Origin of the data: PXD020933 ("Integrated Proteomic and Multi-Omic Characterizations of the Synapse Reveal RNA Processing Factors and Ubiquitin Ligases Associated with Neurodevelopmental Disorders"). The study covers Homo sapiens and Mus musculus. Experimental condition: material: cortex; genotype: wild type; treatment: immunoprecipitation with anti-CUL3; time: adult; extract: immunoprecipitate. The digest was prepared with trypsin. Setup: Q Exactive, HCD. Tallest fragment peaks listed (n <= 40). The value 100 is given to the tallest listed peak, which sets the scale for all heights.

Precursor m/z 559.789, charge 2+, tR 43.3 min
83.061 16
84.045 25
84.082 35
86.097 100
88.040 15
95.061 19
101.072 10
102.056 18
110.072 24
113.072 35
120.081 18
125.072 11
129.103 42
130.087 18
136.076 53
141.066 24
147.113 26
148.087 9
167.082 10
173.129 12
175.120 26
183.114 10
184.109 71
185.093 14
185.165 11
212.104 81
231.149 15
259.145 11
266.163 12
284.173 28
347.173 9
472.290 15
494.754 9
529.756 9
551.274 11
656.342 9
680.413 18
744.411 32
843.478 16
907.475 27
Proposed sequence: [Delta:H(2)C(2)]-NAYTM[Oxidation]VLHK 80%
Precursor neutral mass: 1117.563 Da
What each peak is:
83.061 16 none
84.045 25 none
84.082 35 Imm-K-NH3
86.097 100 Imm-L/I
88.040 15 none
95.061 19 none
101.072 10 none
102.056 18 none
110.072 24 Imm-H
113.072 35 a1
120.081 18 none
125.072 11 none
129.103 42 y1-H2O
130.087 18 y1-NH3
136.076 53 Imm-Y
141.066 24 b1
147.113 26 y1
148.087 9 none
167.082 10 none
173.129 12 none
175.120 26 none
183.114 10 none
184.109 71 a2
185.093 14 none
185.165 11 none
212.104 81 b2
231.149 15 none
259.145 11 none
266.163 12 y2-H2O
284.173 28 y2
347.173 9 a3
472.290 15 none
494.754 9 none
529.756 9 none
551.274 11 p-NH3++
656.342 9 none
680.413 18 y6-CH4SO
744.411 32 y6
843.478 16 y7-CH4SO
907.475 27 y7